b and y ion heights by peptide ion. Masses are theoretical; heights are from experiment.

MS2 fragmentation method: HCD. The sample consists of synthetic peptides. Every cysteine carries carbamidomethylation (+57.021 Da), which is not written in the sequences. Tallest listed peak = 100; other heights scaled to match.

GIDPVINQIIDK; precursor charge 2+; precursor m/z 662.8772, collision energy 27
<pre>
(147.1128,3) y1
(171.1128,21) b2
(262.1397,9) y2
(286.1397,18) b3
(375.2238,7) y3
(383.1925,4) b4
(422.2504,1) y7 2+
(471.7846,1) y8 2+
(482.2609,4) b5
(488.3079,4) y4
(520.3110,100) y9 2+
(577.8244,28) y10 2+
(595.3450,4) b6
(616.3665,3) y5
(709.3879,1) b7
(730.4094,27) y6
(837.4465,1) b8
(843.4935,34) y7
(942.5618,10) y8
(950.5306,2) b9
(1039.6146,38) y9
(1063.6146,1) b10
(1154.6416,17) y10
</pre>

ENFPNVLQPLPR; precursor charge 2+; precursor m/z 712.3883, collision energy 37
<pre>
(175.1190,4) y1
(244.0928,49) b2
(272.1717,18) y2
(385.2558,2) y3
(391.1612,5) b3
(482.3085,65) y4
(517.3113,7) y9 2+
(590.8455,2) y10 2+
(602.2569,1) b5
(610.3671,26) y5
(701.3253,1) b6
(723.4512,52) y6
(814.4094,1) b7
(822.5196,19) y7
(936.5625,26) y8
(942.4680,1) b8
(1033.6152,100) y9
(1180.6837,6) y10
(1294.7267,1) y11
</pre>

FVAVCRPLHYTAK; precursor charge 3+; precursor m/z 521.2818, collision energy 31
<pre>
(147.1128,6) y1
(218.1499,5) y2
(247.1441,11) b2
(318.1812,2) b3
(319.1976,6) y3
(367.1943,1) b6 2+
(472.2628,1) b8 2+
(482.2609,5) y4
(493.2825,1) y8 2+
(573.2979,8) y9 2+
(619.3198,2) y5
(622.3239,1) b10 2+
(622.8320,12) y10 2+
(658.3506,100) y11 2+
(707.8848,15) y12 2+
(829.4567,2) y7
(830.4341,1) b7
(1145.5884,1) y9
</pre>

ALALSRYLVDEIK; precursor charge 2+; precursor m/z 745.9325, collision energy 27
<pre>
(147.1128,58) y1
(185.1284,13) b2
(256.1656,15) b3
(260.1969,77) y2
(369.2496,4) b4
(389.2395,52) y3
(444.7687,3) b8 2+
(456.2816,1) b5
(494.3029,3) b9 2+
(504.2664,24) y4
(551.8164,13) b10 2+
(561.8113,1) y9 2+
(603.3348,12) y5
(612.3828,7) b6
(616.3377,20) b11 2+
(618.3533,6) y10 2+
(653.8719,14) y11 2+
(672.8797,1) b12 2+
(710.4139,4) y12 2+
(716.4189,4) y6
(775.4461,6) b7
(879.4822,6) y7
(888.5302,20) b8
(987.5986,30) b9
(1035.5834,1) y8
(1102.6255,66) b10
(1122.6154,7) y9
(1231.6681,100) b11
(1235.6995,3) y10
(1306.7366,6) y11
(1344.7522,45) b12
</pre>

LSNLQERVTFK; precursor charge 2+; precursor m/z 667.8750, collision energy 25
<pre>
(147.1128,58) y1
(201.1234,15) b2
(294.1812,65) y2
(315.1663,45) b3
(395.2289,36) y3
(421.2299,3) b7 2+
(428.2504,16) b4
(454.2534,3) y7 2+
(470.7642,3) b8 2+
(494.2973,9) y4
(510.7955,14) y8 2+
(521.2880,10) b9 2+
(556.3090,6) b5
(567.8170,85) y9 2+
(594.8222,8) b10 2+
(611.3329,100) y10 2+
(650.3984,29) y5
(685.3515,8) b6
(779.4410,32) y6
(841.4526,14) b7
(907.4996,58) y7
(940.5211,24) b8
(1020.5837,18) y8
(1041.5687,51) b9
(1134.6266,16) y9
(1188.6372,48) b10
(1221.6586,7) y10
</pre>

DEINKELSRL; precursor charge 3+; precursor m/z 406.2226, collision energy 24
<pre>
(132.1019,8) y1
(244.6632,2) y4 2+
(245.0768,31) b2
(288.2030,3) y2
(358.1609,2) b3
(373.2320,10) y6 2+
(375.2350,31) y3
(430.2534,45) y7 2+
(472.2038,1) b4
(486.7955,100) y8 2+
(488.3191,22) y4
(551.3168,9) y9 2+
(600.2988,1) b5
(617.3617,13) y5
(729.3414,5) b6
(745.4567,5) y6
(859.4996,1) y7
</pre>

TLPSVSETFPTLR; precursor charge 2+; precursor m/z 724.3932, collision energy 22
<pre>
(175.1190,1) y1
(215.1390,3) b2
(288.2030,1) y2
(312.1918,1) b3
(389.2507,1) y3
(399.2238,1) b4
(486.3035,3) y4
(498.2922,1) b5
(525.2849,1) y9 2+
(568.8010,1) y10 2+
(585.3243,1) b6
(617.3273,100) y11 2+
(633.3719,2) y5
(673.8694,1) y12 2+
(714.3668,1) b7
(734.4196,2) y6
(815.4146,1) b8
(863.4622,2) y7
(950.4942,7) y8
(962.4829,1) b9
(1049.5626,2) y9
(1059.5356,1) b10
(1136.5946,1) y10
(1233.6473,7) y11
(1273.6675,1) b12
</pre>

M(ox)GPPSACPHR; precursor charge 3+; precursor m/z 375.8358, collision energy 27
<pre>
(156.5926,1) y2 2+
(175.1190,19) y1
(205.0641,11) b2
(205.1190,16) y3 2+
(285.1343,7) y4 2+
(302.1169,4) b3
(312.1779,9) y2
(320.6528,1) y5 2+
(364.1689,4) y6 2+
(399.1697,1) b4
(409.2306,100) y3
(412.6952,56) y7 2+
(461.2216,32) y8 2+
(486.2017,3) b5
(489.7323,3) y9 2+
(557.2388,6) b6
(569.2613,17) y4
(640.2984,15) y5
(727.3304,26) y6
(824.3832,26) y7
</pre>

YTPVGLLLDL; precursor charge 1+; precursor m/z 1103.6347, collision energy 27
<pre>
(461.2395,13) b4
(631.3450,41) b6
(643.4025,32) y6
(744.4291,54) b7
(839.5237,100) y8
(857.5131,18) b8
(972.5400,31) b9
</pre>

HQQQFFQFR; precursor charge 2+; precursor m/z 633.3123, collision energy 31
<pre>
(175.1190,52) y1
(266.1248,87) b2
(322.1874,14) y2
(394.1833,9) b3
(450.2459,16) y3
(522.2419,9) b4
(564.7829,15) y8 2+
(597.3143,25) y4
(669.3104,8) b5
(744.3828,38) y5
(816.3787,8) b6
(872.4413,36) y6
(1000.4999,100) y7
(1128.5585,58) y8
</pre>

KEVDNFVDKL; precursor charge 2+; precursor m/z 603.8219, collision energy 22
<pre>
(132.1019,8) y1
(258.1448,4) b2
(260.1969,15) y2
(357.2133,14) b3
(375.2238,11) y3
(472.2402,100) b4
(538.2745,14) b9 2+
(586.2831,10) b5
(733.3515,4) b6
(735.4036,24) y6
(832.4199,21) b7
(850.4305,19) y7
(947.4469,30) b8
(949.4989,19) y8
(1078.5415,22) y9
</pre>

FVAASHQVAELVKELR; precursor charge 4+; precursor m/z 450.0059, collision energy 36
<pre>
(175.1190,24) y1
(247.1441,15) b2
(273.1739,9) y4 2+
(288.2030,57) y2
(318.1812,1) b3
(322.7081,10) y5 2+
(379.2502,10) y6 2+
(417.2456,43) y3
(441.2578,15) y11 3+
(443.7715,3) y7 2+
(470.2684,9) y12 3+
(479.2900,8) y8 2+
(493.9474,6) y13 3+
(517.6265,8) y14 3+
(528.8242,7) y9 2+
(545.3406,100) y4
(592.8535,7) y10 2+
(644.4090,58) y5
(661.3830,8) y11 2+
(704.8990,5) y12 2+
(757.4930,26) y6
(775.9361,2) y14 2+
(886.5356,16) y7
(957.5728,31) y8
(1056.6411,16) y9
(1184.6997,11) y10
</pre>